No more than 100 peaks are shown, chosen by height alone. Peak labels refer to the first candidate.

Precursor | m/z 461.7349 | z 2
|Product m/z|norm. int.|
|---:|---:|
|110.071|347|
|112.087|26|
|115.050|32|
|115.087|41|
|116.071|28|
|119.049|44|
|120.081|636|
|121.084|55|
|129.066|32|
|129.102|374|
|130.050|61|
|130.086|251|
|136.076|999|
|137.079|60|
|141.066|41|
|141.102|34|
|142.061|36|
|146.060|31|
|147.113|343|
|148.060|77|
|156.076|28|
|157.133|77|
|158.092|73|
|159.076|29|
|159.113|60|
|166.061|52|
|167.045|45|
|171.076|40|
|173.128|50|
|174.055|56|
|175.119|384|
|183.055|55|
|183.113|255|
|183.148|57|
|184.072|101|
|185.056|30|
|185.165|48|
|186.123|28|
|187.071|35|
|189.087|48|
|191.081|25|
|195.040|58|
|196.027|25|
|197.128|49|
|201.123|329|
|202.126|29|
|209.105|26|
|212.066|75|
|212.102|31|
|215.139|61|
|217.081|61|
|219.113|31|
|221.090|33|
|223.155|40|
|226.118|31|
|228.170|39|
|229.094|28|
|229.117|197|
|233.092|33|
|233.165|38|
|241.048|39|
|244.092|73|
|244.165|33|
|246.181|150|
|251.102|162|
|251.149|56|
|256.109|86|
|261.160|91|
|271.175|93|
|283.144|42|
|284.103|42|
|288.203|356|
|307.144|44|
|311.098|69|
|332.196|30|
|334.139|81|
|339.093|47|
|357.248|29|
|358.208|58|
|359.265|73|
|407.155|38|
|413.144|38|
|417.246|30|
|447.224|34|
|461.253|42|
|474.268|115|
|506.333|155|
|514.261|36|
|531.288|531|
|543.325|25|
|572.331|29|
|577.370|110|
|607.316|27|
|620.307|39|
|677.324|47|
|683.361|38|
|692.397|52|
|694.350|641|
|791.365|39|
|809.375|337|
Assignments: 175.12 (y1+ +R), 288.20 (y2+ +L), 417.25 (y3+ +E), 474.27 (y4+ +G), 531.29 (y5+ +G), 694.35 (y6+ +Y), 809.38 (y7+ +D), 229.12 (b2+ +LD), 158.09 (y1-NH3+), 271.18 (y2-NH3+), 514.26 (y5-NH3+), 677.32 (y6-NH3+), 791.37 (y7-H2O+), 201.12 (a2+), 115.05 (internal GG), 159.08 (internal GE-CO), 187.07 (internal GE), 221.09 (internal YG), 244.09 (internal GGE), 407.16 (internal YGGE), 112.09 (imm R-NH3), 136.08 (imm Y), 137.08 (imm Y 13C), 202.13 (a2+ 13C)
Likeliest peptide: LDYGGELR
Certainty: 99%
Modifications: none
Explained intensity: 44%
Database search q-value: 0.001

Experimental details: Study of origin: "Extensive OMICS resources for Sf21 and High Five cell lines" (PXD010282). The study covers Spodoptera frugiperda and Trichoplusia ni. Recorded for this sample: strain: Sf21; material: cells; extract: tryptic peptides, high pH reversed-phase prefractionated; method: MaxQuant Andromeda peak list, HCD FTMS. The protein sample was treated with trypsin for digestion. Charge deconvolution was applied to those fragments whose charge was readable.